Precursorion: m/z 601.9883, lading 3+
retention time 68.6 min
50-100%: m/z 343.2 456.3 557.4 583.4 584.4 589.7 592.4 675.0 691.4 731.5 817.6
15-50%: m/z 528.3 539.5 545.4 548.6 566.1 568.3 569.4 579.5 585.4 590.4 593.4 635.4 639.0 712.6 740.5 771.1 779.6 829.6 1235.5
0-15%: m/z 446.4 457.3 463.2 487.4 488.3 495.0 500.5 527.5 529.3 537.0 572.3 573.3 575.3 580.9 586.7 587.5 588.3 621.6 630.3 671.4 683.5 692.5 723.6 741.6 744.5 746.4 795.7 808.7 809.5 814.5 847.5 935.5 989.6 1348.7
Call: VAPLFYDEEGNILPVK
Confidence in the match: 99%
Alternative assignments: none found
Calculated monoisotopic mass: 1802.9455 Da | Precursor neutral mass: 1802.943 Da
Marked peaks: y3 343.2, y4 456.3, y4 isotope 457.3, b5 528.3, b5 isotope 529.3, y10²⁺ 557.4, y5 569.4, y11²⁺ 639.0, b12²⁺ 675.0, y6 683.5, b6 691.4, b6 isotope 692.5, y12²⁺ 712.6, b13²⁺ 731.5, y7 740.5, y7 isotope 741.6, b14-H2O²⁺ 771.1, y14²⁺ 817.6, b15²⁺ 829.6, b8 935.5, b11 1235.5, b12 1348.7

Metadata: Protease: trypsin. Instrument: LTQ Orbitrap Velos (fragmentation by CID). Fragment tolerance: 0.5 m/z.